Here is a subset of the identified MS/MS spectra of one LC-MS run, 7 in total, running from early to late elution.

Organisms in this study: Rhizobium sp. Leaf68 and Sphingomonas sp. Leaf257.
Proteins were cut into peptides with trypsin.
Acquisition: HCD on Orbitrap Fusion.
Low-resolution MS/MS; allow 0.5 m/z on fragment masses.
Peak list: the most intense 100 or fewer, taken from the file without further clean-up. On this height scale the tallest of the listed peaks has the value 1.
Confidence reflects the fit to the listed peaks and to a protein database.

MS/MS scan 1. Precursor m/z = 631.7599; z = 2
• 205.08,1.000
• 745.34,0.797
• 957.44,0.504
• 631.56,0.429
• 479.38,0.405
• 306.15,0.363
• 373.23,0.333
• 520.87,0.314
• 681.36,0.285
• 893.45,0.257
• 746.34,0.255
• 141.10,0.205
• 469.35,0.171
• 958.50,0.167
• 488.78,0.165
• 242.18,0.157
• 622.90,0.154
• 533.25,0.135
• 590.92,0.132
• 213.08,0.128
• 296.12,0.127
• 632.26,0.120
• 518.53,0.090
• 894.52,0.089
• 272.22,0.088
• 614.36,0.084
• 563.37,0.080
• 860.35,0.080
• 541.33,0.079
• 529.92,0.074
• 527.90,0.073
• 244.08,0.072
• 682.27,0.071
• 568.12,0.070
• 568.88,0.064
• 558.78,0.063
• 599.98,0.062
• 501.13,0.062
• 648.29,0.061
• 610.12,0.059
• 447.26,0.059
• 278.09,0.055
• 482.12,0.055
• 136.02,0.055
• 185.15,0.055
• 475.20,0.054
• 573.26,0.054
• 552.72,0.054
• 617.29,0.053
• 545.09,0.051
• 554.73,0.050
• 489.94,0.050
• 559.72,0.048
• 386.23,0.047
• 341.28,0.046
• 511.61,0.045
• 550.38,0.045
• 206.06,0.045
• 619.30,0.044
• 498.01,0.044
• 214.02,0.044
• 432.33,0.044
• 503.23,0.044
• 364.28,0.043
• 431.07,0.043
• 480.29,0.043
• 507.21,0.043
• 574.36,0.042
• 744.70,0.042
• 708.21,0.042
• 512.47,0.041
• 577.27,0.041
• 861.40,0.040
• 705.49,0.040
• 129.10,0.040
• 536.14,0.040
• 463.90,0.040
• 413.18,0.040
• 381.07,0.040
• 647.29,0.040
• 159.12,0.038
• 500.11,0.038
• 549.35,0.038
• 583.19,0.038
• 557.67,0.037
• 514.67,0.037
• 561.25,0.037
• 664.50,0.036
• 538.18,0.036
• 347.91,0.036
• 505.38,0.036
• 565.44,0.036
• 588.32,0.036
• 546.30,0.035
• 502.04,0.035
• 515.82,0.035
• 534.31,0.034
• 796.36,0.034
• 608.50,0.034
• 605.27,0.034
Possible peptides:
1) M[+15.9949]GTPDPDM[+15.9949]NPR (99%)
Elemental formula: C49H79N15O20S2
Theoretical neutral mass: 1261.5067 Da
Backbone bonds with an ion: 8 of 10
Residues whose order the peaks leave open: M1-G2, P10-R11
Ions assigned: 272.22 -> y2, 386.23 -> y3, 533.25 -> y4, 648.29 -> y5, 745.34 -> y6, 373.23 -> y6++, 860.35 -> y7, 957.44 -> y8, 479.38 -> y8++, 205.08 -> b2, 306.15 -> b3, 520.87 -> y9-H2O++, 278.09 -> a3, 622.90 -> p-H2O++, 534.31 -> y4 isotope, 746.34 -> y6 isotope, 861.40 -> y7 isotope, 958.50 -> y8 isotope

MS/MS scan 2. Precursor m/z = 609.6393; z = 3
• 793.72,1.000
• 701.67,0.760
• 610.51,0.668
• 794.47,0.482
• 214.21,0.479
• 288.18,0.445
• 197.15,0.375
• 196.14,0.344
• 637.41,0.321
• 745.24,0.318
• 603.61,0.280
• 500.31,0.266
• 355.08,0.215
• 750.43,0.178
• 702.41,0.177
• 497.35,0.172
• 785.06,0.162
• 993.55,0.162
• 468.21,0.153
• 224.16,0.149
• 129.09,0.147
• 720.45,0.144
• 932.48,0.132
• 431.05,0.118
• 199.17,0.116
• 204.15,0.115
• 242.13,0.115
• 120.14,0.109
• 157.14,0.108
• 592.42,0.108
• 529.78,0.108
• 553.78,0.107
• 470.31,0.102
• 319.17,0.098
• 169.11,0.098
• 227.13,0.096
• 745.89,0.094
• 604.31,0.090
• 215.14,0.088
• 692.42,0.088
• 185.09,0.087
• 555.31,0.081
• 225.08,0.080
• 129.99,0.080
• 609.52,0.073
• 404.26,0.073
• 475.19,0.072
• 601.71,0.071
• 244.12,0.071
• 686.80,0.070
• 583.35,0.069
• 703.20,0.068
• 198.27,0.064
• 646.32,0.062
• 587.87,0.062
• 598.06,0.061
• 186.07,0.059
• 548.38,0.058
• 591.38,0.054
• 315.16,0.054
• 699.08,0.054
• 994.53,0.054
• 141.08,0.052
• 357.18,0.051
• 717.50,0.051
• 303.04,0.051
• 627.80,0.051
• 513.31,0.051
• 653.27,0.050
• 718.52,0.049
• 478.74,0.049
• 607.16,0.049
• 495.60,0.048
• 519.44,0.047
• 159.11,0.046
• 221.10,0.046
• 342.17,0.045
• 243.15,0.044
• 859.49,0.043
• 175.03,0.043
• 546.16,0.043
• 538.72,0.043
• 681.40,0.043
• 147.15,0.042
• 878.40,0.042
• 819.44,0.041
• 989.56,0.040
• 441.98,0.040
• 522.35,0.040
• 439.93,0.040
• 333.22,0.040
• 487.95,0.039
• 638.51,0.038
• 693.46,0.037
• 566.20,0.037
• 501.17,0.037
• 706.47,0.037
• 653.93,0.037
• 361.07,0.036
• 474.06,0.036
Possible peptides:
1) QLPSPVTDRDGWAAEGK (99%)
Elemental formula: C79H123N23O27
Theoretical neutral mass: 1825.8959 Da
Backbone bonds with an ion: 10 of 16
Residues whose order the peaks leave open: Q1-L2, P5-D8, R9-D10, G11-W12
Ions assigned: 147.15 -> y1, 204.15 -> y2, 333.22 -> y3, 404.26 -> y4, 475.19 -> y5, 989.56 -> y9, 701.67 -> y13++, 468.21 -> y13+++, 745.24 -> y14++, 793.72 -> y15++, 242.13 -> b2, 555.31 -> b10++, 129.09 -> y1-H2O, 315.16 -> y3-H2O, 692.42 -> y13-H2O++, 224.16 -> b2-H2O, 214.21 -> a2, 159.11 -> imm(W)

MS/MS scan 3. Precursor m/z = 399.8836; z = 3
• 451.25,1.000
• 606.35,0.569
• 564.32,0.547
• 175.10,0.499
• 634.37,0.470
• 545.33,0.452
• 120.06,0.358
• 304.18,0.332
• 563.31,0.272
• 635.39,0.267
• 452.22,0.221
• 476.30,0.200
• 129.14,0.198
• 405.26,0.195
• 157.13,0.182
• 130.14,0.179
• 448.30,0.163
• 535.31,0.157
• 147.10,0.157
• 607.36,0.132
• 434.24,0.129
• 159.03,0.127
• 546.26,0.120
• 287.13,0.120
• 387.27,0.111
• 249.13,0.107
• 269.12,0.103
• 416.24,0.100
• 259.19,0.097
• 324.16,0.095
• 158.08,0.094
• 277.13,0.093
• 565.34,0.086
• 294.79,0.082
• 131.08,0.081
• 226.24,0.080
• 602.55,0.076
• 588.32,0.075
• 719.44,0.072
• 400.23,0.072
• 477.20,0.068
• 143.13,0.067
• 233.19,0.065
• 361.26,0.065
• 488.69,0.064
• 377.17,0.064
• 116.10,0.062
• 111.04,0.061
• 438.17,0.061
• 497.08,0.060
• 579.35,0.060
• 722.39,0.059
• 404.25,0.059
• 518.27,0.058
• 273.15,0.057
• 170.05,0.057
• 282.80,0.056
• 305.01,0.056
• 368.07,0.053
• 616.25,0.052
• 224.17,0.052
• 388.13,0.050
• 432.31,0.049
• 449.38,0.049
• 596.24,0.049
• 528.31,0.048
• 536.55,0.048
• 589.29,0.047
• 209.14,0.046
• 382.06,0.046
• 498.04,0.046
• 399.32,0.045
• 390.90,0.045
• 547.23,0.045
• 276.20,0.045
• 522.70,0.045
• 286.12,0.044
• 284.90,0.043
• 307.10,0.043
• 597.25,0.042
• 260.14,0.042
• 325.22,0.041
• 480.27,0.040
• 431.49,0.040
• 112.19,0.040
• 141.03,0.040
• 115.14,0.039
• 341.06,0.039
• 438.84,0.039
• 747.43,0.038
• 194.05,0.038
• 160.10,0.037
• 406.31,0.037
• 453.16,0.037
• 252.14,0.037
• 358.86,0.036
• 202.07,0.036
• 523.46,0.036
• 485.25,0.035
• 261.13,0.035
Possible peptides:
1) RFTASALFER (99%)
Elemental formula: C54H84N16O15
Theoretical neutral mass: 1196.6302 Da
Backbone bonds with an ion: 6 of 9
Protein: WYL domain-containing protein (N4G62_00850, A0ABU5LKW9)
Residues whose order the peaks leave open: R1-T3, F8-E9
Ions assigned: 175.10 -> y1, 451.25 -> y3, 226.24 -> y3++, 564.32 -> y4, 722.39 -> y6, 405.26 -> b3, 476.30 -> b4, 563.31 -> b5, 634.37 -> b6, 747.43 -> b7, 157.13 -> y1-H2O, 434.24 -> y3-NH3, 387.27 -> b3-H2O, 545.33 -> b5-H2O, 129.14 -> a1, 276.20 -> a2, 287.13 -> b2-NH3 or y2-NH3, 304.18 -> y2 or b2, 120.06 -> imm(F), 406.31 -> b3 isotope, 452.22 -> y3 isotope, 477.20 -> b4 isotope, 546.26 -> b5-H2O isotope, 565.34 -> y4 isotope

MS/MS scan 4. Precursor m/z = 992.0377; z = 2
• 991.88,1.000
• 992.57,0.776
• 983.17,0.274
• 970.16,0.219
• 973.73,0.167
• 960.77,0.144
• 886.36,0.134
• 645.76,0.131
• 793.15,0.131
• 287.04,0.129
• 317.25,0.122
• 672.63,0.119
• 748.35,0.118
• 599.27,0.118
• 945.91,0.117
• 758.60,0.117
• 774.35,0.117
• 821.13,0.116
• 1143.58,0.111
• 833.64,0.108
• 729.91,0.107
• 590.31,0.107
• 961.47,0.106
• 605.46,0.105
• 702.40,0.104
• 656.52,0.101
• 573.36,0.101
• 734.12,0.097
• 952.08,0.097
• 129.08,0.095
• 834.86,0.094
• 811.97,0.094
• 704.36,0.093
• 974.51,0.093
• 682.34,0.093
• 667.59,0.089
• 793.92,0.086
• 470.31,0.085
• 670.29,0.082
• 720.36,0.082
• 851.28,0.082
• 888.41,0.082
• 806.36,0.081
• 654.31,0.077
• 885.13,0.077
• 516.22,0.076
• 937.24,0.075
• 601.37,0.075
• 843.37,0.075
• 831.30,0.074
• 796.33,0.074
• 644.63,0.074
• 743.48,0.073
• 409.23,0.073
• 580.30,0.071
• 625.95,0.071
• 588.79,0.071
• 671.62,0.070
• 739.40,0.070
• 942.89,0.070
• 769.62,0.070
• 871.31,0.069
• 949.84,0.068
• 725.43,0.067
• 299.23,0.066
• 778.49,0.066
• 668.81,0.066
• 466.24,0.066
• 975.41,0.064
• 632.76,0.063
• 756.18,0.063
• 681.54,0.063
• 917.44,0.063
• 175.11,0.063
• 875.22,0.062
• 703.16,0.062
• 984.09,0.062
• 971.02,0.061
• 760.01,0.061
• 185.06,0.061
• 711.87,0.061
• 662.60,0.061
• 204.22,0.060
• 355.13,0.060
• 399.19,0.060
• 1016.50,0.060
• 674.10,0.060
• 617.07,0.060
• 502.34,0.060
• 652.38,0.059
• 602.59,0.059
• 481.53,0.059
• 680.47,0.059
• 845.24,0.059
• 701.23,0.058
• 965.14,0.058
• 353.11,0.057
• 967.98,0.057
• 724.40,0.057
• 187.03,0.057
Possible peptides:
1) VLADALGIVDKNEHVAYR (98%)
Elemental formula: C88H143N25O27
Theoretical neutral mass: 1982.0585 Da
Backbone bonds with an ion: 8 of 17
Residues whose order the peaks leave open: V1-D4, L6-G7, I8-D10, E13-V15, A16-Y17
Ions assigned: 175.11 -> y1, 409.23 -> y3, 774.35 -> y6, 888.41 -> y7, 1016.50 -> y8, 672.63 -> y11++, 793.15 -> y14++, 399.19 -> b4, 470.31 -> b5, 185.06 -> a2, 725.43 -> a8, 983.17 -> p-H2O++

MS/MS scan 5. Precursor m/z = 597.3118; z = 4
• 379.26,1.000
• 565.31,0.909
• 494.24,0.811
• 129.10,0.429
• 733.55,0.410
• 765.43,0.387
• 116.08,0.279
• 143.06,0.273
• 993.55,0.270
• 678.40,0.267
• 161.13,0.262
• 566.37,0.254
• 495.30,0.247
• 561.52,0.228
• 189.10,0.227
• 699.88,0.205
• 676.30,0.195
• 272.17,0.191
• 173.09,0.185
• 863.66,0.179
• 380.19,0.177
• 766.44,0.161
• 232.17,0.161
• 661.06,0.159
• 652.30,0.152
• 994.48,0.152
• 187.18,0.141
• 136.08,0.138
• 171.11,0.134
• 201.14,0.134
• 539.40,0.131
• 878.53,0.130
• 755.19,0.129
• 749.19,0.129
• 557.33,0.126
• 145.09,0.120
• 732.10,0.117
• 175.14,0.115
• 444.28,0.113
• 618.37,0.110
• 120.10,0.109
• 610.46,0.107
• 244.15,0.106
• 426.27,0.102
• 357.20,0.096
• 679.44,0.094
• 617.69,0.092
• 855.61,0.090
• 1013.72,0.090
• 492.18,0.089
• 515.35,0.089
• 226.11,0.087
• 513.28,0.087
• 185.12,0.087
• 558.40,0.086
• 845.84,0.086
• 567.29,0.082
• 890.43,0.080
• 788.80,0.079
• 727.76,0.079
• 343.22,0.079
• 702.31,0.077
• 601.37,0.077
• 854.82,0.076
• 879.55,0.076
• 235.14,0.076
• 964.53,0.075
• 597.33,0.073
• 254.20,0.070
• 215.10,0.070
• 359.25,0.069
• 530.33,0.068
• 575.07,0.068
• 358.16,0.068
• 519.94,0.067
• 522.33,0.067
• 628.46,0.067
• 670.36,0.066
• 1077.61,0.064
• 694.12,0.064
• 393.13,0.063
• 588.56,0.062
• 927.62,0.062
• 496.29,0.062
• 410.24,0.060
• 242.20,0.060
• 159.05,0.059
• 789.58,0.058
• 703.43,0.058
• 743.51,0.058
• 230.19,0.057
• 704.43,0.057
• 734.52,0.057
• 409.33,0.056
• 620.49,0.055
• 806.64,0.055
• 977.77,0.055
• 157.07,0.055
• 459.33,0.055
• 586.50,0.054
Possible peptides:
1) STTAATKNDYVIKDISLADFGR (99%)
Elemental formula: C104H168N28O36
Theoretical neutral mass: 2385.2176 Da
Backbone bonds with an ion: 16 of 21
Protein: Adenosylhomocysteinase (ahcY, A0ABU5LNU6)
Residues whose order the peaks leave open: S1-T2, T3-A4, A5-T6, Y10-I12
Ions assigned: 175.14 -> y1, 232.17 -> y2, 379.26 -> y3, 494.24 -> y4, 565.31 -> y5, 678.40 -> y6, 765.43 -> y7, 878.53 -> y8, 993.55 -> y9, 561.52 -> y10++, 749.19 -> y13++, 806.64 -> y14++, 863.66 -> y15++, 927.62 -> y16++, 1013.72 -> y18++, 733.55 -> y20+++, 189.10 -> b2, 890.43 -> b9, 755.19 -> b14++, 171.11 -> b2-H2O, 272.17 -> b3-H2O, 343.22 -> b4-H2O, 515.35 -> b6-H2O, 161.13 -> a2, 120.10 -> imm(F), 136.08 -> imm(Y), 380.19 -> y3 isotope, 495.30 -> y4 isotope, 566.37 -> y5 isotope, 679.44 -> y6 isotope, 766.44 -> y7 isotope, 879.55 -> y8 isotope, 994.48 -> y9 isotope

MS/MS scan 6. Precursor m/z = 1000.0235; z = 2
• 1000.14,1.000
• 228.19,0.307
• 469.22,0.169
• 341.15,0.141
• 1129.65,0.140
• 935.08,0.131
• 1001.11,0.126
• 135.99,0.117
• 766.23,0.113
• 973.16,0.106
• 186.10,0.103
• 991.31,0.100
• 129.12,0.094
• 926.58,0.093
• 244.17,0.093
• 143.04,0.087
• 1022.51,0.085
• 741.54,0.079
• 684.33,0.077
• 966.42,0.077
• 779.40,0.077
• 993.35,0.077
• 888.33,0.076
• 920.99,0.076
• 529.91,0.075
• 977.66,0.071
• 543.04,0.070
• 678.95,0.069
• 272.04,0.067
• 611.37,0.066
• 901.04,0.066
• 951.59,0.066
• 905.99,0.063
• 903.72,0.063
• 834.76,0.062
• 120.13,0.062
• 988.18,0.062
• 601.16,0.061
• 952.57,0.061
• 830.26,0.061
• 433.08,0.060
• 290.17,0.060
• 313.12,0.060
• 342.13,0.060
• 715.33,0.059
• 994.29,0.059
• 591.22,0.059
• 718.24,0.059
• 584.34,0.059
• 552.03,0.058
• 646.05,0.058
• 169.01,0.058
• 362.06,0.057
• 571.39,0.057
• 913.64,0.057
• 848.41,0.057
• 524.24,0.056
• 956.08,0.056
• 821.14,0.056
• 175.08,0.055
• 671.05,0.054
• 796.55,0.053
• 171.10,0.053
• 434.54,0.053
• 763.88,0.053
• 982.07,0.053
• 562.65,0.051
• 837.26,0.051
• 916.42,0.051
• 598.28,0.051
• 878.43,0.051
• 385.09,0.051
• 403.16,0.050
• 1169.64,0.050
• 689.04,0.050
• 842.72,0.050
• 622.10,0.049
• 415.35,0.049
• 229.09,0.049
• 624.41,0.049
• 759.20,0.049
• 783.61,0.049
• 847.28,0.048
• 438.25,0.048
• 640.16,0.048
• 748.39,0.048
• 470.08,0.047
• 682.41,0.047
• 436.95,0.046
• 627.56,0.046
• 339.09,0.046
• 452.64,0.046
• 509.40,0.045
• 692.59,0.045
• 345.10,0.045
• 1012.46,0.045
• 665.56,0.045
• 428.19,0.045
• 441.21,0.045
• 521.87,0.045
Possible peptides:
1) TPVGSFLGAFAATPAHELGR (99%)
Elemental formula: C91H139N25O26
Theoretical neutral mass: 1998.0323 Da
Backbone bonds with an ion: 8 of 19
Residues whose order the peaks leave open: T1-A9, A12-T13, H16-E17, L18-G19
Ions assigned: 175.08 -> y1, 345.10 -> y3, 611.37 -> y5, 682.41 -> y6, 779.40 -> y7, 951.59 -> y9, 1022.51 -> y10, 1169.64 -> y11, 830.26 -> b9, 977.66 -> b10, 571.39 -> b6-H2O, 684.33 -> b7-H2O, 741.54 -> b8-H2O, 171.10 -> a2, 991.31 -> p-H2O++, 120.13 -> imm(F)

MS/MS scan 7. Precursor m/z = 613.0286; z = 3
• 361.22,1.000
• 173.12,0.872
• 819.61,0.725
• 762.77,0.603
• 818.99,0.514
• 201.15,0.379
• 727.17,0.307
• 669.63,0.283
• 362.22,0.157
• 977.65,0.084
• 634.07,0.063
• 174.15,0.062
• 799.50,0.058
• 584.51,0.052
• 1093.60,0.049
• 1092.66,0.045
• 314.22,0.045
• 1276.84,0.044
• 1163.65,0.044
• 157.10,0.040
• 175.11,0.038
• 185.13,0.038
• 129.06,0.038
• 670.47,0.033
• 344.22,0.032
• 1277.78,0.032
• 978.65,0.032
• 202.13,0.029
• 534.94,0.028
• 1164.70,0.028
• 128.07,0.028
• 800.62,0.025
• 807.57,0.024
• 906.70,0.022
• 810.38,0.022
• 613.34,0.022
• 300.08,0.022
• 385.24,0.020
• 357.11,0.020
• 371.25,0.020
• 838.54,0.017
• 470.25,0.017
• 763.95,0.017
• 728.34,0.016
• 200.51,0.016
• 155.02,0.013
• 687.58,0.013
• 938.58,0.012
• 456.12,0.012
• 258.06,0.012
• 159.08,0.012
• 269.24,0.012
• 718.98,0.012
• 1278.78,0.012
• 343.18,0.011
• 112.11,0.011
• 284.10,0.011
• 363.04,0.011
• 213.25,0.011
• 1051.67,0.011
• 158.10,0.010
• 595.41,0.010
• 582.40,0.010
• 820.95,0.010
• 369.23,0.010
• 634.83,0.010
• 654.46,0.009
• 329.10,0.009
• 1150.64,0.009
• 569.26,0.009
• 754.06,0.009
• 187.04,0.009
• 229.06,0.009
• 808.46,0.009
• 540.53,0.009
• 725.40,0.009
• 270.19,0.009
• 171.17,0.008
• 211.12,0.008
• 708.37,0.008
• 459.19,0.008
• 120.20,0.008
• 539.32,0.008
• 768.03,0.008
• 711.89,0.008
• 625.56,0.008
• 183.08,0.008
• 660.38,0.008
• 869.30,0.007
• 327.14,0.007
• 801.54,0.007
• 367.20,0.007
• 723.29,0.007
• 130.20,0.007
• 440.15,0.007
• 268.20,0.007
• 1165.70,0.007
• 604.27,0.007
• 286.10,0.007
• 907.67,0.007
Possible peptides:
1) TVIADAVVLRPLLDWR (99%)
Elemental formula: C85H141N23O22
Theoretical neutral mass: 1836.0622 Da
Backbone bonds with an ion: 9 of 15
Protein: tRNA(Ile)-lysidine synthase (tilS, A0ABU5LUE6)
Residues whose order the peaks leave open: T1-V2, L9-R10, P11-D14, W15-R16
Ions assigned: 361.22 -> y2, 799.50 -> y6, 534.94 -> y8++, 584.51 -> y9++, 634.07 -> y10++, 669.63 -> y11++, 727.17 -> y12++, 762.77 -> y13++, 818.99 -> y14++, 201.15 -> b2, 314.22 -> b3, 157.10 -> y1-H2O, 344.22 -> y2-NH3, 173.12 -> a2, 362.22 -> y2 isotope, 800.62 -> y6 isotope